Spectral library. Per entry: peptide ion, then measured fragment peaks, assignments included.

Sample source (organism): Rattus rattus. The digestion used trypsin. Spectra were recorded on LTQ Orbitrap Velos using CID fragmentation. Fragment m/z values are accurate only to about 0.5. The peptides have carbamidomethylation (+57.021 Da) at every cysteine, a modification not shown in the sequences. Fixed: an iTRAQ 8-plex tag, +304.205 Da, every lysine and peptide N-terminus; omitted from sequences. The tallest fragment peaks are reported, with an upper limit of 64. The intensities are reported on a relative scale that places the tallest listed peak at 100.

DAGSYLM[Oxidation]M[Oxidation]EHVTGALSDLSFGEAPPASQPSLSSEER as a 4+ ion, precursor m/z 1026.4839
* 453.0 -> 4,
* 481.4 -> 4,
* 492.2 -> 4,
* 520.3 -> 3,
* 607.3 -> 4 "y5",
* 608.4 -> 3,
* 684.1 -> 6,
* 693.2 -> 82 "y13^2",
* 693.9 -> 11,
* 694.6 -> 3,
* 728.6 -> 8,
* 743.7 -> 3,
* 767.2 -> 3,
* 807.5 -> 4 "y7",
* 816.0 -> 3,
* 836.7 -> 3,
* 840.9 -> 3,
* 865.4 -> 3,
* 877.7 -> 3,
* 884.2 -> 4,
* 900.7 -> 12 "b14^2",
* 901.7 -> 4,
* 904.5 -> 33 "y8",
* 905.6 -> 13 "y8 iso1",
* 906.7 -> 7,
* 907.8 -> 16,
* 957.3 -> 18 "b15^2",
* 958.2 -> 4,
* 992.2 -> 3,
* 995.9 -> 3,
* 999.5 -> 3,
* 1032.7 -> 2 "y9",
* 1058.4 -> 10 "b7 or b17^2",
* 1059.2 -> 4,
* 1061.5 -> 3,
* 1067.1 -> 4,
* 1114.8 -> 21 "b18^2",
* 1115.8 -> 10,
* 1119.6 -> 8 "y10",
* 1120.6 -> 3 "y10 iso1",
* 1149.4 -> 13 "b19-H2O^2",
* 1150.3 -> 5,
* 1158.0 -> 4 "b19^2",
* 1158.8 -> 10,
* 1161.2 -> 2,
* 1166.6 -> 2,
* 1222.9 -> 7,
* 1231.9 -> 11 "b20^2",
* 1232.7 -> 6,
* 1260.1 -> 2 "b21^2",
* 1287.7 -> 3 "y12",
* 1288.7 -> 3 "y12 iso1",
* 1324.9 -> 19 "b22^2",
* 1325.7 -> 13,
* 1360.4 -> 100 "b23^2",
* 1361.3 -> 64,
* 1366.7 -> 6 "y13-H2O",
* 1367.7 -> 3,
* 1384.7 -> 31 "y13",
* 1385.7 -> 23 "y13 iso1",
* 1386.8 -> 8,
* 1493.1 -> 4,
* 1600.5 -> 8 "b28^2",
* 1601.4 -> 6
Reliability: almost certain, 98%

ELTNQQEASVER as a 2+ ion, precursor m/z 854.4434
* 434.3 -> 80 "b1",
* 435.4 -> 10 "b1 iso1",
* 490.4 -> 15 "y4",
* 519.3 -> 12 "a2",
* 532.2 -> 11,
* 547.4 -> 36 "b2",
* 561.3 -> 30 "y5",
* 574.3 -> 10,
* 630.5 -> 21 "b3-H2O",
* 648.5 -> 14 "b3",
* 690.5 -> 22 "y6",
* 691.3 -> 9 "y6 iso1",
* 725.6 -> 10,
* 738.8 -> 9,
* 746.3 -> 14,
* 762.6 -> 17 "b4",
* 784.3 -> 8,
* 790.4 -> 43,
* 801.6 -> 15,
* 802.4 -> 8,
* 804.2 -> 7,
* 810.5 -> 11,
* 818.6 -> 30 "y7",
* 821.8 -> 58,
* 822.6 -> 38,
* 823.6 -> 16,
* 824.7 -> 11,
* 826.5 -> 17,
* 890.6 -> 22 "b5",
* 929.5 -> 10 "y8-NH3",
* 946.5 -> 20 "y8",
* 947.6 -> 8 "y8 iso1",
* 990.6 -> 10 "a6",
* 1018.5 -> 27 "b6",
* 1043.6 -> 11,
* 1060.6 -> 48 "y9",
* 1061.6 -> 25 "y9 iso1",
* 1129.7 -> 7 "b7-H2O",
* 1147.6 -> 22 "b7",
* 1148.7 -> 21,
* 1161.6 -> 72 "y10",
* 1162.7 -> 41 "y10 iso1",
* 1176.5 -> 8,
* 1177.5 -> 8,
* 1218.6 -> 13 "b8",
* 1257.7 -> 16 "y11-NH3",
* 1274.6 -> 74 "y11",
* 1275.6 -> 55 "y11 iso1",
* 1288.9 -> 9,
* 1369.7 -> 8,
* 1385.8 -> 13,
* 1386.6 -> 24,
* 1387.7 -> 14,
* 1403.7 -> 100,
* 1404.6 -> 55,
* 1488.7 -> 10,
* 1489.7 -> 19,
* 1490.7 -> 8,
* 1533.8 -> 22 "b11",
* 1534.8 -> 11 "b11 iso1",
* 1561.9 -> 16,
* 1562.8 -> 9,
* 1563.9 -> 13,
* 1565.8 -> 12
Reliability: almost certain, 99%

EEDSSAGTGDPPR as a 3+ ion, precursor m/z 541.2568
* 158.2 -> 6 "y1-NH3",
* 159.1 -> 3,
* 160.1 -> 2,
* 168.1 -> 2,
* 170.1 -> 2,
* 172.2 -> 3,
* 175.1 -> 25 "y1",
* 176.1 -> 4,
* 177.1 -> 3,
* 182.1 -> 2,
* 183.1 -> 4,
* 184.1 -> 11,
* 185.1 -> 9,
* 186.2 -> 8,
* 188.1 -> 9,
* 190.1 -> 4,
* 203.1 -> 2,
* 230.1 -> 4,
* 272.3 -> 2 "y2",
* 301.3 -> 2,
* 313.2 -> 11,
* 317.3 -> 3,
* 321.4 -> 2,
* 329.3 -> 2,
* 335.3 -> 3,
* 345.4 -> 3,
* 351.4 -> 5,
* 359.3 -> 2,
* 369.3 -> 100 "y3",
* 370.3 -> 16 "y3 iso1",
* 371.3 -> 2,
* 373.3 -> 4,
* 375.4 -> 2,
* 377.1 -> 9 "y8-NH3^2 or y8-H2O^2",
* 384.3 -> 4,
* 390.4 -> 2,
* 399.3 -> 2,
* 404.0 -> 2,
* 418.3 -> 2,
* 420.5 -> 2,
* 434.3 -> 8 "b1",
* 443.8 -> 2,
* 454.3 -> 2,
* 484.3 -> 3 "y4",
* 485.4 -> 3,
* 563.4 -> 4 "b2",
* 577.1 -> 2,
* 604.4 -> 2,
* 618.3 -> 8,
* 642.5 -> 2,
* 678.4 -> 5 "b3",
* 681.3 -> 9 "y7-H2O",
* 682.5 -> 4 "y7-H2O iso1",
* 699.5 -> 3 "y7",
* 747.5 -> 5 "b4-H2O",
* 748.5 -> 2 "b4-H2O iso1",
* 752.5 -> 4,
* 753.7 -> 3,
* 765.5 -> 4 "b4",
* 766.6 -> 3,
* 834.5 -> 4 "b5-H2O",
* 852.5 -> 6 "b5",
* 905.6 -> 2,
* 923.6 -> 6 "b6"
Reliability: almost certain, 99%

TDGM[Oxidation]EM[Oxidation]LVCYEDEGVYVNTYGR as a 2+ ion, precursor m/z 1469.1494
* 426.2 -> 6,
* 479.3 -> 6 "y4-NH3",
* 521.3 -> 73 "b2",
* 568.3 -> 7,
* 592.5 -> 8 "y5-H2O",
* 610.4 -> 13 "y5",
* 611.2 -> 5,
* 633.3 -> 6,
* 709.5 -> 8 "y6",
* 810.8 -> 5,
* 872.4 -> 25 "y7",
* 873.6 -> 13 "y7 iso1",
* 978.4 -> 5,
* 1029.0 -> 22,
* 1029.7 -> 18,
* 1050.0 -> 6,
* 1051.6 -> 6,
* 1085.7 -> 11,
* 1114.6 -> 8 "b7",
* 1141.0 -> 8,
* 1149.7 -> 7,
* 1157.6 -> 100 "y10",
* 1158.7 -> 51 "y10 iso1",
* 1213.8 -> 22 "b8",
* 1214.5 -> 7,
* 1218.6 -> 7,
* 1219.7 -> 6,
* 1260.5 -> 10,
* 1272.7 -> 19 "y11",
* 1273.5 -> 11,
* 1283.7 -> 7,
* 1309.6 -> 9,
* 1373.5 -> 10 "b9",
* 1383.8 -> 7 "y12-H2O",
* 1396.6 -> 10,
* 1402.5 -> 10,
* 1403.2 -> 6,
* 1408.8 -> 7,
* 1428.9 -> 26,
* 1437.5 -> 28,
* 1473.8 -> 8,
* 1520.9 -> 7,
* 1536.7 -> 12 "b10",
* 1564.7 -> 19 "y13",
* 1653.9 -> 11,
* 1656.0 -> 10,
* 1665.8 -> 10 "b11",
* 1681.7 -> 9,
* 1706.8 -> 8 "y14-H2O",
* 1707.9 -> 17 "y14-NH3",
* 1708.9 -> 28,
* 1716.8 -> 9,
* 1718.0 -> 18,
* 1719.1 -> 10,
* 1724.9 -> 34 "y14",
* 1725.7 -> 17 "y14 iso1",
* 1781.0 -> 53 "b12",
* 1781.9 -> 11 "b12 iso1",
* 1824.0 -> 19 "y15",
* 1824.9 -> 16 "y15 iso1",
* 1909.9 -> 10 "b13",
* 1937.1 -> 19 "y16",
* 1961.1 -> 10,
* 1974.0 -> 9
Reliability: almost certain, 99%